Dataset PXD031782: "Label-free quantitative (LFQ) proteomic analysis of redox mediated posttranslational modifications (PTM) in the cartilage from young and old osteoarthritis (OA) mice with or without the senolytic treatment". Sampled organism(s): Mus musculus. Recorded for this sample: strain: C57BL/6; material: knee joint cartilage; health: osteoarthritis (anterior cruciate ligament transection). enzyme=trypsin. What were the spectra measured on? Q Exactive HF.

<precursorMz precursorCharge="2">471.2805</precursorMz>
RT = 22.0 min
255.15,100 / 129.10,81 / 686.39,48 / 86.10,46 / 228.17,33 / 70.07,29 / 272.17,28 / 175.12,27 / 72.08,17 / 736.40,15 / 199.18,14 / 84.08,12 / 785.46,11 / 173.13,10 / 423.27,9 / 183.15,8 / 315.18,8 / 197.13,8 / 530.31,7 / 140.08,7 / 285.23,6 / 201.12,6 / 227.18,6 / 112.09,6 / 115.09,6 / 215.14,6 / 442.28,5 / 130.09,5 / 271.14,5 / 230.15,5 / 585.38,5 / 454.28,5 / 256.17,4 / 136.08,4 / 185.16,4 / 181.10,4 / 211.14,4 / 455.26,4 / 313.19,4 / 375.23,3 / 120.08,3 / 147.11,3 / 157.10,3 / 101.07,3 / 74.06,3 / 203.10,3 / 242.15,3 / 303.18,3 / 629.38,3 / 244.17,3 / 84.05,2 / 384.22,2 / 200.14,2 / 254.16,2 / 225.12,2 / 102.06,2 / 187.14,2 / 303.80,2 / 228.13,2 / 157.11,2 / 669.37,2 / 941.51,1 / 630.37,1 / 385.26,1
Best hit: (cam)-VVGVNIAGR
Probability correct: 80%
Observed mass: 940.546 Da
Fragment annotation: {"175.12": "y1", "303.18": "y3", "530.31": "y5", "629.38": "y6", "686.39": "y7", "785.46": "y8", "157.10": "b1", "256.17": "b2", "313.19": "b3", "157.11": "y1-H2O", "669.37": "y7-NH3", "129.10": "a1", "228.17": "a2", "200.14": "int(NI-CO)", "228.13": "int(NI)", "242.15": "int(IAG)", "271.14": "int(GVN)", "384.22": "int(GVNI)", "72.08": "imm V", "86.10": "imm L/I", "112.09": "imm R-NH3"}